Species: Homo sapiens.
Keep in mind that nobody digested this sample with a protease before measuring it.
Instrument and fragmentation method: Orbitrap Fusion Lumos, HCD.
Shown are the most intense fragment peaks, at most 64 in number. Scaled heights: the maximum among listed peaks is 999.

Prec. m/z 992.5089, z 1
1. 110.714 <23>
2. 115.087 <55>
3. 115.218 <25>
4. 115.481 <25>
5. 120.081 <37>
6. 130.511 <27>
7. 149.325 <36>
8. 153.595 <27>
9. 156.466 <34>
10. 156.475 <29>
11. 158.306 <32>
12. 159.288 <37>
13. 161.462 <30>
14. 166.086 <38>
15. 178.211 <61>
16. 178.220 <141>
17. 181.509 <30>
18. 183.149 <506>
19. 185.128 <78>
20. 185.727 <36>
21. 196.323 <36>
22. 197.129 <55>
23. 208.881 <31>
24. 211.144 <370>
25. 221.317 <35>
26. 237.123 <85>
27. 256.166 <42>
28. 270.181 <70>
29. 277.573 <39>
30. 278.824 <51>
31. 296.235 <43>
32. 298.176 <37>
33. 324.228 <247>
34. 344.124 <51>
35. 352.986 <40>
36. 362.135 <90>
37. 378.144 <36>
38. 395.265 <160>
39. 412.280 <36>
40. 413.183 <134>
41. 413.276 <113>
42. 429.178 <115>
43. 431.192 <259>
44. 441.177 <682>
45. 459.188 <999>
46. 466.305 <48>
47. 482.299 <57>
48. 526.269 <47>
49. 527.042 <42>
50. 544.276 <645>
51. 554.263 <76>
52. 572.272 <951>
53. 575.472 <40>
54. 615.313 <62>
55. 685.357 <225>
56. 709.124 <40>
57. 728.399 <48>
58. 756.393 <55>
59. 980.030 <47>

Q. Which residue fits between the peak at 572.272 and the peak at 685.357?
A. Gap: 113.085 | Match: leucine or isoleucine (L/I) | Residue mass: 113.084

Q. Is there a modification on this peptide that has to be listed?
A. Yes, specifically cyclisation to pyroglutamate on the N-terminus.

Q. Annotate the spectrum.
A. 459.19 = b4 | 572.27 = b5 | 441.18 = b4-H2O | 544.28 = a5 | 183.15 = internal PL-CO | 211.14 = internal PL | 431.19 = a4 | 324.23 = internal PLL | 685.36 = b6 | 395.27 = internal PLLA | 362.14 = b3 | 237.12 = y2 | 185.13 = internal LA | 554.26 = b5-H2O | 756.39 = b7 | 466.31 = internal PLLAA | 728.40 = a7 | 256.17 = internal LAA | 166.09 = y1 | 298.18 = internal SPL | 120.08 = immonium F

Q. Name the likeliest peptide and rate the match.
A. (-17.03)-QYSPLLAAF - secure

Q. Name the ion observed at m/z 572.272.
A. Identity of m/z 572.272: b5 - the first 5 residues (QYSPL), charge 1+.